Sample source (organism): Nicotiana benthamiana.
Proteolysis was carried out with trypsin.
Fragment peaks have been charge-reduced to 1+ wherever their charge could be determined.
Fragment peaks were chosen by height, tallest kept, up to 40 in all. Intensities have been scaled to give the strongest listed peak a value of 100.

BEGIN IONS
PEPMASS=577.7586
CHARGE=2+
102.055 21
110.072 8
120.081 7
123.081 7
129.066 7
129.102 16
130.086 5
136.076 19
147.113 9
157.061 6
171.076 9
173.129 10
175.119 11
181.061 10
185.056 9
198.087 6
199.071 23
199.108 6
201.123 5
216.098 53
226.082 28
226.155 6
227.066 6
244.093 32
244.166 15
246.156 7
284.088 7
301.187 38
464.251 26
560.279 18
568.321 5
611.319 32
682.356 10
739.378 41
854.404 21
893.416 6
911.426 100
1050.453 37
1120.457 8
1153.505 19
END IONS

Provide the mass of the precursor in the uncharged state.
It is 1153.503 Da, since (m/z − 1.00728) × 2 gives that value.

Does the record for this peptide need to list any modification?
No.

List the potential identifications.
* NEGDGAFYGPK [very high, 99%]

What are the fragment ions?
147.113 y1
244.166 y2
301.187 y3
464.251 y4
611.319 y5
682.356 y6
739.378 y7
854.404 y8
911.426 y9
244.093 b2
129.102 y1-H2O
130.086 y1-NH3
226.155 y2-H2O
893.416 y9-H2O
226.082 b2-H2O
227.066 b2-NH3
284.088 b3-NH3
216.098 a2
129.066 internal GA
102.055 immonium E
120.081 immonium F
136.076 immonium Y